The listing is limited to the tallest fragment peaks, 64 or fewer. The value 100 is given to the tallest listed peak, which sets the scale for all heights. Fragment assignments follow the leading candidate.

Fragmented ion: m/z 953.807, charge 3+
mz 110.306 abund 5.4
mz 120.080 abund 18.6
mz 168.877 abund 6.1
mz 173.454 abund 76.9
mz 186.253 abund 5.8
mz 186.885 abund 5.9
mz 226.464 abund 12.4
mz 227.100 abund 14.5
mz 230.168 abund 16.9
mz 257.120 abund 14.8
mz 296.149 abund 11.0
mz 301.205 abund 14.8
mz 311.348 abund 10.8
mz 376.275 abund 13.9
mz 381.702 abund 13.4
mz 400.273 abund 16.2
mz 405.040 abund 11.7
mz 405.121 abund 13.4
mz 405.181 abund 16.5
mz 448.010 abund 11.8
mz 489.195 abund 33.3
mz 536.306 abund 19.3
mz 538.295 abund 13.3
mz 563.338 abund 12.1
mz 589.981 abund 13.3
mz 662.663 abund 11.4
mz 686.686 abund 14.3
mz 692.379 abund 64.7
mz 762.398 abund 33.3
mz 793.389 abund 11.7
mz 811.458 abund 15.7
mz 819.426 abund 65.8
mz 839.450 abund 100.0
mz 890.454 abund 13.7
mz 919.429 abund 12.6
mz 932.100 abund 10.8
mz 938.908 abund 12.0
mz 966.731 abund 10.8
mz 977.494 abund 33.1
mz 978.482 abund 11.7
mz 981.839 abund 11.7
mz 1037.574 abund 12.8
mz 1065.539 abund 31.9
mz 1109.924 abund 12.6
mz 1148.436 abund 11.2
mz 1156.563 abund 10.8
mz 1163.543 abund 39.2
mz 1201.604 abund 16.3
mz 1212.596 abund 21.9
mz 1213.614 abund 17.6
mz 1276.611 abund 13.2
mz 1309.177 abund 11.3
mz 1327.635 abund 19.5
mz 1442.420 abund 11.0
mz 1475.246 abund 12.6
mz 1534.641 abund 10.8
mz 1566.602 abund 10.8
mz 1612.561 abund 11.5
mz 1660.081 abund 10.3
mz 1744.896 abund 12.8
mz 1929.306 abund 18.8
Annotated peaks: 376.28 [y1]; 536.31 [y2]; 762.40 [y4]; 381.70 [y4(2+)]; 819.43 [y5]; 890.45 [y6]; 977.49 [y7]; 1163.54 [y9]; 301.21 [b1]; 400.27 [b2]; 563.34 [b3]; 692.38 [b4]; 839.45 [b5]; 1065.54 [b7]; 1212.60 [b8]; 1327.64 [b9]; 227.10 [internal PE]; 489.20 [internal PEFD]; 120.08 [immonium F]; 230.17 [intact tag]
Proposed sequence: (+229.16)-AVYEFPEFDQQIGESAGPEC(+57.02)K(+229.16)
Est. probability: 0.90
PTMs: a TMT 6/10/11-plex tag on the N-terminus, carbamidomethylation on C20 and a TMT 6/10/11-plex tag on K21; Chemical formula: C122[13C]8H193N27[15N]2O41S; Calculated mass: 2858.3839 Da; Cleavages seen: 15 of 20; Neutral mass: 2858.399 Da; Order taken from the database: P6-E7, Q10-I12, G13-E14, P18-E19

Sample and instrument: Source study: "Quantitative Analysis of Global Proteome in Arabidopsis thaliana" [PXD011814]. The sample derives from Arabidopsis thaliana. Sample details: material: seedling. The protease used was trypsin. Instrument: Q Exactive; fragmentation: HCD.